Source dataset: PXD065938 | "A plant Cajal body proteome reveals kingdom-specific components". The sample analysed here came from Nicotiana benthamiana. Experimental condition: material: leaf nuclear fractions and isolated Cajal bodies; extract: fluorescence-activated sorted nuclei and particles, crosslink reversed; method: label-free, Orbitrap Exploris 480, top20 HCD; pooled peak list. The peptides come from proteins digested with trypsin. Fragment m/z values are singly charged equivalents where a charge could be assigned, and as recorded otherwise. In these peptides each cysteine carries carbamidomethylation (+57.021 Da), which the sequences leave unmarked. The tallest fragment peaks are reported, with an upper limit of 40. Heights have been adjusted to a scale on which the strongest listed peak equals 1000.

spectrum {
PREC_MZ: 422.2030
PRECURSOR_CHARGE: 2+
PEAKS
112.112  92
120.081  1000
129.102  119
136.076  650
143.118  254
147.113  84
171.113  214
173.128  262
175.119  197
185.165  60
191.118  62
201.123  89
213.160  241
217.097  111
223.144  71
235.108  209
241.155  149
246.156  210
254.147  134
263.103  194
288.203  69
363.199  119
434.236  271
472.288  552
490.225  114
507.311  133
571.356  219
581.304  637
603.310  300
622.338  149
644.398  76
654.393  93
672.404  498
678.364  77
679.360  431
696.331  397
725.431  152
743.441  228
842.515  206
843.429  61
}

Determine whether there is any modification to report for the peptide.
No modification to report.

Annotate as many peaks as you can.
175.119 -> y1 | 363.199 -> y3 | 434.236 -> y4 | 581.304 -> y5 | 696.331 -> y6 | 263.103 -> b2 | 235.108 -> a2 | 120.081 -> imm(F)

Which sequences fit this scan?
FDFASTR
ID confidence: near certain, 98%
Next best: -

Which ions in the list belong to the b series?
b2.

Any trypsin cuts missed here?
Missed cleavages: none.